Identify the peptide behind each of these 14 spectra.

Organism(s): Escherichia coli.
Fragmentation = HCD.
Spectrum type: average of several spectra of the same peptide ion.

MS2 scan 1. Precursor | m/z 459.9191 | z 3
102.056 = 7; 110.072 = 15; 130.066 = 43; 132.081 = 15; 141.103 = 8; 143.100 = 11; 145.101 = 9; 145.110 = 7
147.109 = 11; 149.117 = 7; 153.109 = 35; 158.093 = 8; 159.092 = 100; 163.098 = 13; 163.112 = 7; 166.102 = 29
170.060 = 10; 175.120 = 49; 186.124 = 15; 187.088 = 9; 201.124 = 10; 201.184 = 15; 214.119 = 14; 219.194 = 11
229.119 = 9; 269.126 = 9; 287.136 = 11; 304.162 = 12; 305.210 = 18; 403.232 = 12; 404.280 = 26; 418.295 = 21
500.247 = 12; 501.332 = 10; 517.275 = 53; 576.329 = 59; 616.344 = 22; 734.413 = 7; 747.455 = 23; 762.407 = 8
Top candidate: [iTRAQ8plex]-VGDWVNVER
P(correct): 99%
Annotated peaks: 102.06 -> immonium E | 158.09 -> y1-NH3 | 159.09 -> immonium W | 175.12 -> y1 | 186.12 -> internal VN-CO | 201.12 -> internal VE-CO | 214.12 -> internal VN | 229.12 -> internal VE | 287.14 -> y2-NH3 | 304.16 -> y2 | 305.21 -> tag ion | 403.23 -> y3 | 404.28 -> b1 | 500.25 -> y4-NH3 | 517.28 -> y4 | 576.33 -> b3 | 616.34 -> y5 | 734.41 -> a4 | 762.41 -> b4

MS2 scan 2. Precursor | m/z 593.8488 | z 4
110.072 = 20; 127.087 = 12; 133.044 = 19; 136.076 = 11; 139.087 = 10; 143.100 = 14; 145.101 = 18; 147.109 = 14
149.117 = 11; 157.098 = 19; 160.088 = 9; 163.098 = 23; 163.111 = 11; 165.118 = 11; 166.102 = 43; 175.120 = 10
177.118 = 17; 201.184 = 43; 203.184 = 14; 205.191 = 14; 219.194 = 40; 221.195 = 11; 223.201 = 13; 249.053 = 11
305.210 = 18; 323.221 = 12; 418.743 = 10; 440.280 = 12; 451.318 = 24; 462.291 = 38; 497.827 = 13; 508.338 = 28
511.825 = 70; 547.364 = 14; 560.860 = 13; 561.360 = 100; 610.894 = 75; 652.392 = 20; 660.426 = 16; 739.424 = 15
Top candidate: [iTRAQ8plex]-K[iTRAQ8plex]GEVVVVC[Carbamidomethyl]GPSGSGK[iTRAQ8plex]
P(correct): 99%
Annotated peaks: 133.04 -> immonium C(cam) | 305.21 -> tag ion | 418.74 -> y6 2+ | 451.32 -> y1 | 462.29 -> b3 2+ | 508.34 -> y2 | 511.83 -> b4 2+ | 561.36 -> b5 2+ | 610.89 -> b6 2+ | 652.39 -> y4 | 660.43 -> b7 2+ | 739.42 -> y5

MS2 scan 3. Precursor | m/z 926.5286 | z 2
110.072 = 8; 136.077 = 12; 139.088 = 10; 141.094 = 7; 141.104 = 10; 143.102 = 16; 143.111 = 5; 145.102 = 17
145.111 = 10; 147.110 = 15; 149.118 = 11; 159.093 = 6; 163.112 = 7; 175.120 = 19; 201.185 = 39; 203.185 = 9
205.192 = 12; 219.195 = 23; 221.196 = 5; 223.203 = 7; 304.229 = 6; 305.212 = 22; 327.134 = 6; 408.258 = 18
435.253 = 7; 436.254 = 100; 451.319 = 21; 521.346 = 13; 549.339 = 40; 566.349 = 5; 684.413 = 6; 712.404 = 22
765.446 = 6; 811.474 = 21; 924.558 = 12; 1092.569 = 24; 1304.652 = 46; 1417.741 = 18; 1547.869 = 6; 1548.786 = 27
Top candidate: [iTRAQ8plex]-MLYVIYAQDK[iTRAQ8plex]
P(correct): 99%
Annotated peaks: 136.08 -> immonium Y | 305.21 -> tag ion | 408.26 -> a1 | 436.25 -> b1 | 451.32 -> y1 | 521.35 -> a2 | 549.34 -> b2 | 566.35 -> y2 | 684.41 -> a3 | 712.40 -> b3 | 765.45 -> y4 | 811.47 -> b4 | 924.56 -> b5

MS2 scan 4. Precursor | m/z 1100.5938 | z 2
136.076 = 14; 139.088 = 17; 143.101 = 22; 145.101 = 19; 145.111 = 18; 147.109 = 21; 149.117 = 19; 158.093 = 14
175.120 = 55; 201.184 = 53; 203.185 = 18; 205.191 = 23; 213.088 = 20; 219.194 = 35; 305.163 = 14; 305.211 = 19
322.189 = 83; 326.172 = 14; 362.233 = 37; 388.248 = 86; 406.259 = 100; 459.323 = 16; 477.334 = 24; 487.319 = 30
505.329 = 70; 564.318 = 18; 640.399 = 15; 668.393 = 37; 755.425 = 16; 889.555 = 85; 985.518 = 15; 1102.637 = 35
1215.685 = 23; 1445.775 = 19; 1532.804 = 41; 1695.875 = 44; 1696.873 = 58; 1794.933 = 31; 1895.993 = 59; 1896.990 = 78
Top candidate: [iTRAQ8plex]-TVYSTENPDLLVLEFR
P(correct): 99%
Annotated peaks: 136.08 -> immonium Y | 158.09 -> y1-NH3 | 175.12 -> y1 | 213.09 -> internal PD | 305.16 -> y2-NH3 | 305.21 -> tag ion | 322.19 -> y2 | 326.17 -> internal PDL | 406.26 -> b1 | 477.33 -> a2 | 487.32 -> b2-H2O | 505.33 -> b2 | 564.32 -> y4 | 640.40 -> a3 | 668.39 -> b3 | 755.43 -> b4 | 889.56 -> y7 | 985.52 -> b6 | 1215.69 -> y10 | 1445.78 -> y12 | 1532.80 -> y13 | 1695.88 -> y14 | 1696.87 -> y14 13C | 1794.93 -> y15

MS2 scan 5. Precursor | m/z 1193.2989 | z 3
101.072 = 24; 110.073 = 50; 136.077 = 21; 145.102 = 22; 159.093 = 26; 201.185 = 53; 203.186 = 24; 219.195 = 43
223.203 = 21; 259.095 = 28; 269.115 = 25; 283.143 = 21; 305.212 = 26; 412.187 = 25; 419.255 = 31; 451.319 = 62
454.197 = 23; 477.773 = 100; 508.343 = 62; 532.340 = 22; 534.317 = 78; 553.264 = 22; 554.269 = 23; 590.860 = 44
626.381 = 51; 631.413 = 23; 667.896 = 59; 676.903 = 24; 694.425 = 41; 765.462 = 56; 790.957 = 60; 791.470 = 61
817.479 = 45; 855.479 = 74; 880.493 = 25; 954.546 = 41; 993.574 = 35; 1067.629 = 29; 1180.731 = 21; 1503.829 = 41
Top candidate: [iTRAQ8plex]-NIVGEHLLATLDEMFSPGQEVLDAWGK[iTRAQ8plex]
P(correct): 99%
Annotated peaks: 101.07 -> immonium Q | 110.07 -> immonium H | 159.09 -> immonium W | 283.14 -> internal PGQ | 305.21 -> tag ion | 412.19 -> internal PGQE | 419.26 -> b1 | 451.32 -> y1 | 477.77 -> b6 2+ | 508.34 -> y2 | 532.34 -> b2 | 534.32 -> b7 2+ | 590.86 -> b8 2+ | 626.38 -> b9 2+ | 631.41 -> b3 | 667.90 -> b10-H2O 2+ | 676.90 -> b10 2+ | 694.43 -> y3 | 765.46 -> y4 | 790.96 -> b12 2+ | 791.47 -> b12 2+ 13C | 817.48 -> b5 | 855.48 -> b13 2+ | 880.49 -> y5 | 954.55 -> b6 | 993.57 -> y6 | 1067.63 -> b7 | 1503.83 -> y11

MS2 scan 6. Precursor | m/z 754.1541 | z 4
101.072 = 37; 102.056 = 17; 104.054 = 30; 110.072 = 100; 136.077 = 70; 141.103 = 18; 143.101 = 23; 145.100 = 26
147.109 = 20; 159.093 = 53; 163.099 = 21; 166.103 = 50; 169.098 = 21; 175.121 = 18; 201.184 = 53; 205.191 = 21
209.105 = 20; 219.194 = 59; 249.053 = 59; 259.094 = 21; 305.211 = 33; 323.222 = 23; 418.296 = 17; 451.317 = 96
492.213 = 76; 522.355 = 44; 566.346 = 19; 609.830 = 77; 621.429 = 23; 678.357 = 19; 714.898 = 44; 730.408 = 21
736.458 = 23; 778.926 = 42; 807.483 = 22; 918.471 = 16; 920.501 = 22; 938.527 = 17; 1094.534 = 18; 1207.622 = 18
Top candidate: [iTRAQ8plex]-RPDLM[Oxidation]IDGPLQYDAAVMADVAK[iTRAQ8plex]
P(correct): 90%
Annotated peaks: 101.07 -> immonium Q | 104.05 -> immonium M | 136.08 -> immonium Y | 305.21 -> tag ion | 451.32 -> y1 | 522.36 -> y2 | 609.83 -> b8 2+ | 621.43 -> y3 | 714.90 -> b10 2+ | 736.46 -> y4 | 778.93 -> b11 2+ | 807.48 -> y5 | 918.47 -> y15-NH3 2+ | 920.50 -> y6-H2O | 938.53 -> y6

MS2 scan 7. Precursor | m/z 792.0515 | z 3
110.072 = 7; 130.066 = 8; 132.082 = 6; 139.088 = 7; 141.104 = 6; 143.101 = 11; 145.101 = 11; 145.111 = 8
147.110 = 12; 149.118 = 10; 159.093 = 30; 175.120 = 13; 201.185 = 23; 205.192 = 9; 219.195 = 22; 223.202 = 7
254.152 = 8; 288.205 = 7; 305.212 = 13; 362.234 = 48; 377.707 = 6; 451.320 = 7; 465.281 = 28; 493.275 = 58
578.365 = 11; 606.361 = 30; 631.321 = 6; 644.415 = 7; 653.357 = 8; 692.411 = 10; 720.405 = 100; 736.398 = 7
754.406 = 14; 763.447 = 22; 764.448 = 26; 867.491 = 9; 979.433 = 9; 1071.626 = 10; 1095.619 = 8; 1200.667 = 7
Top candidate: [iTRAQ8plex]-SFNTIIDWNSC[Carbamidomethyl]TAEQQR
P(correct): 90%
Annotated peaks: 159.09 -> immonium W | 175.12 -> y1 | 305.21 -> tag ion | 631.32 -> y5 | 653.36 -> b3 | 736.40 -> b4-H2O | 754.41 -> b4 | 867.49 -> b5 | 979.43 -> y8 | 1095.62 -> b7

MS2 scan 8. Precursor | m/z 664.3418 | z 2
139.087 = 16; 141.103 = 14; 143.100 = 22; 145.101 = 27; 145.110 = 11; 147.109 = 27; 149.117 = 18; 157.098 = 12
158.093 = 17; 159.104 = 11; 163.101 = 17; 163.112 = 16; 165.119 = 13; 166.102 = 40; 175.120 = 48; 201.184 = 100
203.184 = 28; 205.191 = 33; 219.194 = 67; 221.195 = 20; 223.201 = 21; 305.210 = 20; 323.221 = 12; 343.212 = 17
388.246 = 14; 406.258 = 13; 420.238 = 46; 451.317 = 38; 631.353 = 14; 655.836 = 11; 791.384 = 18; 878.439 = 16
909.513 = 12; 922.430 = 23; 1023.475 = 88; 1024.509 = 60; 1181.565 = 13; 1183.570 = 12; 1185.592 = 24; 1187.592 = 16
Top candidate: [iTRAQ8plex]-TMC[Carbamidomethyl]ASQGLR
P(correct): 99%
Annotated peaks: 158.09 -> y1-NH3 | 175.12 -> y1 | 305.21 -> tag ion | 406.26 -> b1 | 631.35 -> y6 | 655.84 -> p-NH3 2+ | 791.38 -> y7 | 922.43 -> y8 | 1023.48 -> b7-NH3

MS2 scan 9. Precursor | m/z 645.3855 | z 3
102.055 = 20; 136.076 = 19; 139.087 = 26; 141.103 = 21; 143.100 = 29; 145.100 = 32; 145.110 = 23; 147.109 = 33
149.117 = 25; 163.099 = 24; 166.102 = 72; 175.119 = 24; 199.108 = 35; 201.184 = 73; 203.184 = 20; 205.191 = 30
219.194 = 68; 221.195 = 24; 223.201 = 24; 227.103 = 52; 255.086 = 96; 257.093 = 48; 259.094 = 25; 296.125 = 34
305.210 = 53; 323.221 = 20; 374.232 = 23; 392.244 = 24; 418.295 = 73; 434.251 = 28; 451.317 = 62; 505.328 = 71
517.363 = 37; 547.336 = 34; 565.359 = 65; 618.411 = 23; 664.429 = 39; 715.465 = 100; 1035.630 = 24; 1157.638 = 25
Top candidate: [iTRAQ8plex]-SLPLPESELVNK[iTRAQ8plex]
P(correct): 99%
Annotated peaks: 102.06 -> immonium E | 305.21 -> tag ion | 392.24 -> b1 | 451.32 -> y1 | 505.33 -> b2 | 565.36 -> y2 | 664.43 -> y3 | 715.47 -> b4 | 1157.64 -> b8

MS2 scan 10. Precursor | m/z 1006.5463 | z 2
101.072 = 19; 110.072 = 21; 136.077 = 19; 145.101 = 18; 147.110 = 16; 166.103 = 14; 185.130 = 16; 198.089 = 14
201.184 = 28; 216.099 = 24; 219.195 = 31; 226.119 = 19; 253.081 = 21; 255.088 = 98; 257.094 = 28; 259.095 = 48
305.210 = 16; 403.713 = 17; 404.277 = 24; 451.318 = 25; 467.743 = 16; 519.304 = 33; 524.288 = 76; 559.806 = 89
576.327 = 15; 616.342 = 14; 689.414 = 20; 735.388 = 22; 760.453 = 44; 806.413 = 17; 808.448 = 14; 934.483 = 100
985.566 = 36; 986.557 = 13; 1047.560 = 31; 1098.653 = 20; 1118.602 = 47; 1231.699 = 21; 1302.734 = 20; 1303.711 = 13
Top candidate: [iTRAQ8plex]-SLDDAQIALAVINTTY
P(correct): 90%
Annotated peaks: 101.07 -> immonium Q | 136.08 -> immonium Y | 305.21 -> tag ion | 735.39 -> b4 | 806.41 -> b5 | 934.48 -> b6 | 1047.56 -> b7 | 1118.60 -> b8 | 1231.70 -> b9 | 1302.73 -> b10

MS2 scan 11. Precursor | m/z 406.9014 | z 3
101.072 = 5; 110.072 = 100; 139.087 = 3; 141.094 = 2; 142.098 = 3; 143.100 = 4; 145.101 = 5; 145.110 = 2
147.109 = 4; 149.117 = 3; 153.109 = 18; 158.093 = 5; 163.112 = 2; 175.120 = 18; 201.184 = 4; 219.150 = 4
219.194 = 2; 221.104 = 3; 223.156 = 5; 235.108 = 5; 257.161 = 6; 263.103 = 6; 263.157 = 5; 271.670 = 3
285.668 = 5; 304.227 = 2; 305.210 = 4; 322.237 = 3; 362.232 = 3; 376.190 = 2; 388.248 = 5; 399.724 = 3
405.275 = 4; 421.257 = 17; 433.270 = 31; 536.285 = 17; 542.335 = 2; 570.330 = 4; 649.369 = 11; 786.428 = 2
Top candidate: [iTRAQ8plex]-QHIDFVR
P(correct): 99%
Annotated peaks: 101.07 -> immonium Q | 110.07 -> immonium H | 158.09 -> y1-NH3 | 175.12 -> y1 | 235.11 -> internal DF-CO | 257.16 -> y2-NH3 | 263.10 -> internal DF | 285.67 -> b2 2+ | 305.21 -> tag ion | 376.19 -> internal IDF | 399.72 -> b4 2+ | 405.28 -> a1 | 421.26 -> y3 | 433.27 -> b1 | 536.29 -> y4 | 542.34 -> a2 | 570.33 -> b2 | 649.37 -> y5 | 786.43 -> y6

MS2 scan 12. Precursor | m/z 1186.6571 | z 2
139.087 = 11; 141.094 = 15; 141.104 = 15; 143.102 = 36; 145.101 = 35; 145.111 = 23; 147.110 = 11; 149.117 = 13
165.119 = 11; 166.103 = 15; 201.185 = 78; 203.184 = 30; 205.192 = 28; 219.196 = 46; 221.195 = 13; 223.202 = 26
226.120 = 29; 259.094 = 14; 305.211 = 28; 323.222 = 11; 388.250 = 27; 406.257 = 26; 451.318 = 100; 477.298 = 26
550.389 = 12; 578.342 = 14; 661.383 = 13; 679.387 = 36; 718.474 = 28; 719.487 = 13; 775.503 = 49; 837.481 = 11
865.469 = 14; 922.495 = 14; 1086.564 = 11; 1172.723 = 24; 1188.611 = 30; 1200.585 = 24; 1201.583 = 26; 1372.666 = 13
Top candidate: [iTRAQ8plex]-TATTWGYN[Deamidated]GNLLGPAVK[iTRAQ8plex]
P(correct): 99%
Annotated peaks: 226.12 -> internal GPA | 305.21 -> tag ion | 406.26 -> b1 | 451.32 -> y1 | 477.30 -> b2 | 550.39 -> y2 | 578.34 -> b3 | 661.38 -> b4-H2O | 679.39 -> b4 | 718.47 -> y4 | 719.49 -> y4 13C | 775.50 -> y5 | 837.48 -> a5 | 865.47 -> b5 | 922.50 -> b6 | 1172.72 -> y9 | 1200.59 -> b8 | 1201.58 -> b8 13C

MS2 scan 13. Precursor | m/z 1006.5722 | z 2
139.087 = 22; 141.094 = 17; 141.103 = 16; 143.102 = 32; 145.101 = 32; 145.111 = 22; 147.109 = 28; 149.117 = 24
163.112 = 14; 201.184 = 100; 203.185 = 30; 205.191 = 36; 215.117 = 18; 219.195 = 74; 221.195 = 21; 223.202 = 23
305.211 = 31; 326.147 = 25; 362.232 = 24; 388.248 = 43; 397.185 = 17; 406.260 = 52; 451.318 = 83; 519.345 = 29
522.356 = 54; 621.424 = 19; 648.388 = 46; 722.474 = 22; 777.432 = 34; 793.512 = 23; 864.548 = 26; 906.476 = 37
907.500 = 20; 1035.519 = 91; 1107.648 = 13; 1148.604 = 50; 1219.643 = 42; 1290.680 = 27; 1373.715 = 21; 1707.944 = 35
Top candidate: [iTRAQ8plex]-TLEEEEIAATVAK[iTRAQ8plex]
P(correct): 99%
Annotated peaks: 305.21 -> tag ion | 406.26 -> b1 | 451.32 -> y1 | 519.35 -> b2 | 522.36 -> y2 | 621.42 -> y3 | 648.39 -> b3 | 722.47 -> y4 | 777.43 -> b4 | 793.51 -> y5 | 864.55 -> y6 | 906.48 -> b5 | 1035.52 -> b6 | 1148.60 -> b7 | 1219.64 -> b8 | 1290.68 -> b9 | 1373.72 -> b10-H2O

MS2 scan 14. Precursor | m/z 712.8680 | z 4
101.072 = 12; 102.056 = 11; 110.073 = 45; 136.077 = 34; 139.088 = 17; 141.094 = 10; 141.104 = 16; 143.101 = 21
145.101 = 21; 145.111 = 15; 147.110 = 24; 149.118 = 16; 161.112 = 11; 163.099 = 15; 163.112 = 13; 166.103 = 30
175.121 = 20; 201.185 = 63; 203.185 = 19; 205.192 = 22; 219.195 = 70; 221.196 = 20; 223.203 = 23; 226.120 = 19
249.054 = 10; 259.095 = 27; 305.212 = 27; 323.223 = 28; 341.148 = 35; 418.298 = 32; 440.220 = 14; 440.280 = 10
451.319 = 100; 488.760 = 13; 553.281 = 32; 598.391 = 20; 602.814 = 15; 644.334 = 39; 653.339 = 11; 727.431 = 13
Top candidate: [iTRAQ8plex]-LYHEEEVTVYDPQDVEFK[iTRAQ8plex]
P(correct): 90%
Annotated peaks: 101.07 -> immonium Q | 102.06 -> immonium E | 110.07 -> immonium H | 136.08 -> immonium Y | 305.21 -> tag ion | 341.15 -> internal DPQ | 418.30 -> b1 | 440.22 -> internal PQDV | 451.32 -> y1 | 488.76 -> b5 2+ | 553.28 -> b6 2+ | 598.39 -> y2 | 602.81 -> b7 2+ | 644.33 -> b8-H2O 2+ | 653.34 -> b8 2+ | 727.43 -> y3